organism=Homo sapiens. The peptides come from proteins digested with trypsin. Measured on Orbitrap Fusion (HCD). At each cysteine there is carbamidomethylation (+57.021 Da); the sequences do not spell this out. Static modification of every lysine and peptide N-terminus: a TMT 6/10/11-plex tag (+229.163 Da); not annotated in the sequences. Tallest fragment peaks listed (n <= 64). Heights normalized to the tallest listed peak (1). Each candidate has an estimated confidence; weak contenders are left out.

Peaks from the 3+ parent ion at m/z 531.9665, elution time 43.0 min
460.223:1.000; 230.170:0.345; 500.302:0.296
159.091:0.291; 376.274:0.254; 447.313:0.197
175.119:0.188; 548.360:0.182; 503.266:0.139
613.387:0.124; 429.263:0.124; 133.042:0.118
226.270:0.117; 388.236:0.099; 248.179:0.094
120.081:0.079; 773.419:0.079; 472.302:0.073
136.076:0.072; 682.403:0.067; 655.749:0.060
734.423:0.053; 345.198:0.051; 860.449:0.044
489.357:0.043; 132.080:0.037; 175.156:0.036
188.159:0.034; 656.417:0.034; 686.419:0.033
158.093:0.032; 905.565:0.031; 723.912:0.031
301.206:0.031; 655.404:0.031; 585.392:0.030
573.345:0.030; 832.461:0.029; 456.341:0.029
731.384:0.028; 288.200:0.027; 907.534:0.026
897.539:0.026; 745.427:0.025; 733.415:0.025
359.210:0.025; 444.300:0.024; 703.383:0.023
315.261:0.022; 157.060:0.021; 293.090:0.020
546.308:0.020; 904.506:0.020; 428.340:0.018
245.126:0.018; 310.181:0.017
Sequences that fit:
  AQALCSWTAK (prob. 99%)
PTMs: only the fixed ones; Calculated mass: 1592.8750 Da; Backbone bonds with an ion: 9 of 9; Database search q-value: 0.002; Protein: Intersectin-2 (ITSN2, Q9NZM3); Position in protein: 903-912; Species: Homo sapiens; Precursor neutral mass: 1592.878 Da; Order not fixed by the main ion series: none
Fragment ions:
* 133.042 = imm. C(cam)
* 159.091 = imm. W
* 230.170 = cleaved tag
* 301.206 = b1
* 359.210 = y4-17^2+
* 376.274 = y1
* 429.263 = b2
* 447.313 = y2
* 472.302 = a3
* 500.302 = b3
* 548.360 = y3
* 585.392 = a4
* 613.387 = b4
* 745.427 = a5
* 773.419 = b5
* 860.449 = b6